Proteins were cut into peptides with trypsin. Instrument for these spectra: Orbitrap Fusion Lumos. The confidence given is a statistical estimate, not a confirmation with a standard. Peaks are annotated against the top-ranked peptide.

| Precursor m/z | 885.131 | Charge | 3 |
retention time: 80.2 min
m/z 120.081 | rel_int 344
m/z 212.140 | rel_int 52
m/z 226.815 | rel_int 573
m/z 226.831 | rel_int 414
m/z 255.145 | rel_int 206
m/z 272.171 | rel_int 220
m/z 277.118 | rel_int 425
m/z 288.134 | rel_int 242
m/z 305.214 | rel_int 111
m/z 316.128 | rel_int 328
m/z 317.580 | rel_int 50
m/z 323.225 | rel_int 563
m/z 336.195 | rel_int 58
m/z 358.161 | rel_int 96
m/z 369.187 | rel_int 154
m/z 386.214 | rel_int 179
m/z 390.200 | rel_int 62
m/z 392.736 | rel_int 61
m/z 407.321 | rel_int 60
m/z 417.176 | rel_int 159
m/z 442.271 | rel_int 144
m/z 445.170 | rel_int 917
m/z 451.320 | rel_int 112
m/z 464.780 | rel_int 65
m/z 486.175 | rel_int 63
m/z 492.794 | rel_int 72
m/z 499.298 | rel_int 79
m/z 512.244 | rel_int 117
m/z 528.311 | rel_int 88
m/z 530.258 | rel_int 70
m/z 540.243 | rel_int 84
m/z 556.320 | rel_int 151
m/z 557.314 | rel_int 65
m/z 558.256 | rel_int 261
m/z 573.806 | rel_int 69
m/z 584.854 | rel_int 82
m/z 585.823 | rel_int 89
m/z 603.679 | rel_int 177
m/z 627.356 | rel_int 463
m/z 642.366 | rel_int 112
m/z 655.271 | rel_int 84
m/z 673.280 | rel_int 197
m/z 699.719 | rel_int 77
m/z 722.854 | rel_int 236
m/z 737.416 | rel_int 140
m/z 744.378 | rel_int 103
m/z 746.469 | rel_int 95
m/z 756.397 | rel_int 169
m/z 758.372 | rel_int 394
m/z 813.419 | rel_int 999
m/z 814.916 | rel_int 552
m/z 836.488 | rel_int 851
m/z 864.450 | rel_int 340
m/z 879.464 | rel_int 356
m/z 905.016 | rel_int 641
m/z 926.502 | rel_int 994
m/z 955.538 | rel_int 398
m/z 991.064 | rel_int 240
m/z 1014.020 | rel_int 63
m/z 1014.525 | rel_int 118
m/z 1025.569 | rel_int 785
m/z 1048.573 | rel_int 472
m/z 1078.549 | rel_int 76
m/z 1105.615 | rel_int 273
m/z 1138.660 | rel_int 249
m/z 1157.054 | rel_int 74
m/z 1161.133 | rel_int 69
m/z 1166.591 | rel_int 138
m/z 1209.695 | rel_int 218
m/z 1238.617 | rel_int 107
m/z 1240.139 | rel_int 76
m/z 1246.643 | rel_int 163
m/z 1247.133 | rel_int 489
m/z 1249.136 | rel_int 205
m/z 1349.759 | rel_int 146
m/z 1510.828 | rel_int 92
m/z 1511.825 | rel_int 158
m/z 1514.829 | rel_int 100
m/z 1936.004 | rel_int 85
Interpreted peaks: {"y2 +PR": 272.171, "y3 +N": 386.214, "y4 +I": 499.298, "y5 +G": 556.320, "y6 +A": 627.356, "y7 +E": 756.397, "y8 +G": 813.419, "y9 +L": 926.502, "y10 +V": 1025.569, "y11 +I": 1138.660, "y12 +A": 1209.695, "b11 2+": 722.854, "b12 2+ +A": 758.372, "b13 2+ +I": 814.916, "b14 2+ +V": 864.450, "b17 2+ +LGE": 1014.020, "b22 2+": 1240.139, "y2-NH3": 255.145, "y3-NH3": 369.187, "y14-H2O": 1349.759, "precursor-NH3 3+": 879.464, "internal ELD": 358.161, "internal FEL": 390.200, "F immonium": 120.081, "whole tag": 305.214, "b17 2+ isotope": 1014.525}
Peptide candidates:
- (+304.21)-Q(-17.03)GFELDATHGTAIVLGEAGINPR, less likely, 35%
Measured neutral mass: 2652.371 Da